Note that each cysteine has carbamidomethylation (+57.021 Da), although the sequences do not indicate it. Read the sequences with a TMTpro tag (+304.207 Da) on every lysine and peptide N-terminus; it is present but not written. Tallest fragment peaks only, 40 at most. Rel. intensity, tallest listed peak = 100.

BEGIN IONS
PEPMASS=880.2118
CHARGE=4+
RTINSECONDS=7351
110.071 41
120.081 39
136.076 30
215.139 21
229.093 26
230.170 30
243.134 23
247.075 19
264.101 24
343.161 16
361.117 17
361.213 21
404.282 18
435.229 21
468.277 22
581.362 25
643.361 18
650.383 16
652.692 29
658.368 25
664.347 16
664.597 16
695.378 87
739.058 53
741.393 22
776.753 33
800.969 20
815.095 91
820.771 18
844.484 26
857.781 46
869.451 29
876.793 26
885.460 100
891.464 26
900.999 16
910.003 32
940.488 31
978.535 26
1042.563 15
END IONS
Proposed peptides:
1) VAHAKEENLSMHQMLDQTLLELNNM: firm, 99%
Formula: C138[13C]14H251N37[15N]4O47S3 | Error: +4.5 ppm | Bonds covered: 12 of 24 | Precursor neutral mass: 3516.818 Da
Fragment ions:
m/z 264.101: y2
m/z 404.282: b1
m/z 800.969: b9++
m/z 844.484: b10++
m/z 910.003: b11++
m/z 978.535: b12++
m/z 652.692: b12+++
m/z 1042.563: b13++
m/z 695.378: b13+++
m/z 739.058: b14+++
m/z 776.753: b15+++
m/z 815.095: b16+++
m/z 857.781: b17+++
m/z 891.464: b18+++
m/z 247.075: y2-NH3
m/z 361.117: y3-NH3
m/z 900.999: b11-H2O++
m/z 215.139: internal TL
m/z 229.093: internal NN
m/z 243.134: internal LE
m/z 110.071: immonium H

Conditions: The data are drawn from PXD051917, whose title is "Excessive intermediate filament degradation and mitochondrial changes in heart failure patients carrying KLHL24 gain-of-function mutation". The sample originates from Homo sapiens. Cleaved with trypsin. MS instrument: Orbitrap Exploris 480 | fragmentation: HCD.